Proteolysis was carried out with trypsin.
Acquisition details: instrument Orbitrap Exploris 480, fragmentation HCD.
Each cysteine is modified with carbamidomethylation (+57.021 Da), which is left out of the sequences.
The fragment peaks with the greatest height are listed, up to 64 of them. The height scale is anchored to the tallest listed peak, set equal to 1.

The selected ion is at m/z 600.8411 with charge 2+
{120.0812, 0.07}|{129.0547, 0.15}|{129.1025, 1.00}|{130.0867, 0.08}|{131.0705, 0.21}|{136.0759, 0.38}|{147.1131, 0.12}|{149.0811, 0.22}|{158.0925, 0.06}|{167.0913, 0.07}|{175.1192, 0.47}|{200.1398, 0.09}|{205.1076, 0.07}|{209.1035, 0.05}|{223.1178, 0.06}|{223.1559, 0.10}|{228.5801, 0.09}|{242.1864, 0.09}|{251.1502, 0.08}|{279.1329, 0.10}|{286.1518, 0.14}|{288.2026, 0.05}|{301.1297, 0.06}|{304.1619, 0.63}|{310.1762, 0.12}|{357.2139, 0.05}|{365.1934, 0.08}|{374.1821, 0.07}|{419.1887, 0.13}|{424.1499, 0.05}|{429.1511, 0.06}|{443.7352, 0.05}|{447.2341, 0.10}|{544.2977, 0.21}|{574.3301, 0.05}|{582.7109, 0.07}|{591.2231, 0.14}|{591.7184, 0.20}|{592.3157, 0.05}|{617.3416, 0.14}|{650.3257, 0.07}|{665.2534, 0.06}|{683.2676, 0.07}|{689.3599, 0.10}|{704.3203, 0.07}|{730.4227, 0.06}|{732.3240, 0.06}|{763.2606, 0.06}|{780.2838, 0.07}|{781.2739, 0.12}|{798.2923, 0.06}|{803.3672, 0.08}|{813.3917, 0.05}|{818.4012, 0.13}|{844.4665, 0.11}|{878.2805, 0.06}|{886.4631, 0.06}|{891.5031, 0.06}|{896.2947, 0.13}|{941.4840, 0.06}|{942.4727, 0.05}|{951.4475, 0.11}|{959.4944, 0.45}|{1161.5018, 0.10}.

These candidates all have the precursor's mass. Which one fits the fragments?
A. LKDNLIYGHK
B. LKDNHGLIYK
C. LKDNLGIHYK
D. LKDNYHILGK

C = LKDNLGIHYK. Number of matched b and y ions: 8 for A, 9 for B, 11 for C and 7 for D.

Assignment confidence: high
Peak annotations:
147.11  y1
310.18  y2
447.23  y3
617.34  y5
730.42  y6
844.47  y7
959.49  y8
544.30  y9^2
242.19  b2
357.21  b3
891.50  b8
129.10  y1-H2O
130.09  y1-NH3
941.48  y8-H2O
942.47  y8-NH3
136.08  imm Y